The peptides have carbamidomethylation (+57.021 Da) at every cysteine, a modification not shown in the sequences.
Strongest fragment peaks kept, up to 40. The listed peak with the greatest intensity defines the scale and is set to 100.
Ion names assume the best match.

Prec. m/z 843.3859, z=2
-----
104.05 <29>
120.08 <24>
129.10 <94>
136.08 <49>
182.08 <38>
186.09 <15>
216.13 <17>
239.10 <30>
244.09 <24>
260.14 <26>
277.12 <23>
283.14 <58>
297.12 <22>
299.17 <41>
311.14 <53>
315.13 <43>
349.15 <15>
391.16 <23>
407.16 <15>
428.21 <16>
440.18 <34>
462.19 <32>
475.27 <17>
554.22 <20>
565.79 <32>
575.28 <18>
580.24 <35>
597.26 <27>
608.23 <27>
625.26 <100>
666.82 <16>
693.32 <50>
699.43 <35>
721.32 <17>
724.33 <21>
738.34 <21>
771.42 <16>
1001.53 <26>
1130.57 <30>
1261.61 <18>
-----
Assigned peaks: y1 (182.08) | y2 (239.10) | b2 (260.14) | b4 (475.27) | b8 (771.42) | b10 (1001.53) | b11 (1130.57) | b11 2+ (565.79) | b12 (1261.61) | b13 2+ (666.82) | b14 2+ (724.33) | y4-H2O (407.16) | int ADG (244.09) | imm. M (104.05) | imm. Y (136.08)
Peptide: MKSKPGAAMVEMADGY
Estimated probability: 0.99
Modified residues: none
Cleavages seen: 9 of 15
Taxon: Homo sapiens
Order not shown by the fragments: M1-K2, S3-K4, P5-A8, M9-V10

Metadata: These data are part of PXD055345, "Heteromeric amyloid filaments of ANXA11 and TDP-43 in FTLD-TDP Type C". Source species: Homo sapiens. Experimental condition: material: prefrontal cortex, sarkosyl-insoluble filament extract; clinical group: FTLD-TDP type C; extract: sarkosyl-insoluble, chymotrypsin digest; fraction: 2. Protein digestion was performed with chymotrypsin. Precursors were fragmented using HCD; instrument: Q Exactive Plus.